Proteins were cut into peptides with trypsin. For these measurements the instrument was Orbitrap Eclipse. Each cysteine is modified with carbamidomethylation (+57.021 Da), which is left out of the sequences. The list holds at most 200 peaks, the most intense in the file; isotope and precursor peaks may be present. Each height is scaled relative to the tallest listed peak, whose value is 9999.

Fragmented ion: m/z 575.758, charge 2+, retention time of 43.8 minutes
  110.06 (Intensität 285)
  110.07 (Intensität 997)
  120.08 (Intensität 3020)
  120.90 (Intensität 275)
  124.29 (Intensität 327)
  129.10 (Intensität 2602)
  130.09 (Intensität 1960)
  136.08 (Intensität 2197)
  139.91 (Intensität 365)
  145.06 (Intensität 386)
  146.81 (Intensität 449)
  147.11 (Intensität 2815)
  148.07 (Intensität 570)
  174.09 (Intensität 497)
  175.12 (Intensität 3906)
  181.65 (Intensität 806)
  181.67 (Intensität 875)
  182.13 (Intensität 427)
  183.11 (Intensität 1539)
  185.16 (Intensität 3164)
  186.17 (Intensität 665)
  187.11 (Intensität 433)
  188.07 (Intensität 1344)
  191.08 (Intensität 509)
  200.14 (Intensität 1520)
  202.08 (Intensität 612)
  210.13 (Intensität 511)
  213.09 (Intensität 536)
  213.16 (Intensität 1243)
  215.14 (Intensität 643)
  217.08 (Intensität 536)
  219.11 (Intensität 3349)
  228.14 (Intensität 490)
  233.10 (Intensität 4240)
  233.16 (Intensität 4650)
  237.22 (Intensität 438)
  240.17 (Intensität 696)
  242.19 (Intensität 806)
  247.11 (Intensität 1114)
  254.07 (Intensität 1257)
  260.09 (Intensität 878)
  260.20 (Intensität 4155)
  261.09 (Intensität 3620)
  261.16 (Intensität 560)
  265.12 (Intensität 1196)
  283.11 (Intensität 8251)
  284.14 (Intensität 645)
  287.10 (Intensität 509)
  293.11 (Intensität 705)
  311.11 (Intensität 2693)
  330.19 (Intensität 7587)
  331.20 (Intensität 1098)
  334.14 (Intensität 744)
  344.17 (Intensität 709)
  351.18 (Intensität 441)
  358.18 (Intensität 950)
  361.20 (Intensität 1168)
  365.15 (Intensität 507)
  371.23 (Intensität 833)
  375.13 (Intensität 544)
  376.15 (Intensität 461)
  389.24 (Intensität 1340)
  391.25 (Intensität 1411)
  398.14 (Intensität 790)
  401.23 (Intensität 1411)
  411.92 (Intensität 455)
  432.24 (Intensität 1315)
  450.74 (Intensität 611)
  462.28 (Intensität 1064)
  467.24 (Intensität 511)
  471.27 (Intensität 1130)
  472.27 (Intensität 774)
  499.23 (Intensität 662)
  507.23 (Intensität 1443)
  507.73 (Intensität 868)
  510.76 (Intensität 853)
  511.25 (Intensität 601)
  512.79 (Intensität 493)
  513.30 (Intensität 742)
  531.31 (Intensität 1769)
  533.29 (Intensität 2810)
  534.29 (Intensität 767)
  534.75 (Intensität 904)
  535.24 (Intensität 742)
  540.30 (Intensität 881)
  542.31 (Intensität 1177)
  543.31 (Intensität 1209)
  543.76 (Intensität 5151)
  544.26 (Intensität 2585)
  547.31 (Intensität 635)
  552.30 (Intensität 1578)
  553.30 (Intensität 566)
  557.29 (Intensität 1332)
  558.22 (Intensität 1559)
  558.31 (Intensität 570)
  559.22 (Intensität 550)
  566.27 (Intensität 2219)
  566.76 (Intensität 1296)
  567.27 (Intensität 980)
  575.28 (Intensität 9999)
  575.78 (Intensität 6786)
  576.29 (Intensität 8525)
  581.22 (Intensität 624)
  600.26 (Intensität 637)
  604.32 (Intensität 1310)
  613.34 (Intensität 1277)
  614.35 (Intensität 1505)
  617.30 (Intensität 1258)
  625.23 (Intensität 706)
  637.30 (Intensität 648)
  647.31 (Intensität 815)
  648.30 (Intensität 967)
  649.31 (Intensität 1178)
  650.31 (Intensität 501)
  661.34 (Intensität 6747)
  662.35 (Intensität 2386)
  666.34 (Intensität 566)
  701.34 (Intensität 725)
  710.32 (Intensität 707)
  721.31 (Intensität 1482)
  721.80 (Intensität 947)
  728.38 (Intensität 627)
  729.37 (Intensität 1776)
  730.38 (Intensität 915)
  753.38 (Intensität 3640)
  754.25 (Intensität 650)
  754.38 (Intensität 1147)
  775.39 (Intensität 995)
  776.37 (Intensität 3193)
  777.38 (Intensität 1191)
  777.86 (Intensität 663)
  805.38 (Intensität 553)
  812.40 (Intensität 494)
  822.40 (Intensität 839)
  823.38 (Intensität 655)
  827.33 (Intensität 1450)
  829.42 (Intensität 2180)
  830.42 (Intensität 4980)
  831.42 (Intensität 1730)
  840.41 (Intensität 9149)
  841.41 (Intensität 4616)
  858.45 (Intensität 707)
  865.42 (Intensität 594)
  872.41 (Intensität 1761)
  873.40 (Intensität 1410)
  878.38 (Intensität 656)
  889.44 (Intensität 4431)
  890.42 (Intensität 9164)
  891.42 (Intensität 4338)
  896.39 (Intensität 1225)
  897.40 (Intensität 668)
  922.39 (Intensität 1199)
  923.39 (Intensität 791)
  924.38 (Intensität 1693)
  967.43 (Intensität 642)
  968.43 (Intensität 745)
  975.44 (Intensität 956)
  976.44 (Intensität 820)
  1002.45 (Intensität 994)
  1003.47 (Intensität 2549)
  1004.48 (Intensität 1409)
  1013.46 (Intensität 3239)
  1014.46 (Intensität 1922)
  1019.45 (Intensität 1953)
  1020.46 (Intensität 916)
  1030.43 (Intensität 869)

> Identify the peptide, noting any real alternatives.
MENDGATAWR
Estimated probability: 90%

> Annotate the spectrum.
890.42 → y8
661.34 → y6
891.42 → y8 13C
233.10 → a2
175.12 → y1
261.09 → b2
776.37 → y7
533.29 → y4
662.35 → y6 13C
1019.45 → y9
872.41 → y8-H2O
873.40 → y8-NH3
432.24 → y3
604.32 → y5
777.38 → y7 13C
361.20 → y2
1002.45 → y9-NH3
1020.46 → y9 13C
534.29 → y4 13C
344.17 → y2-NH3
375.13 → b3

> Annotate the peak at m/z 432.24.
Peak at m/z 432.24, assigned y3: the last 3 residues (AWR), charge 1+.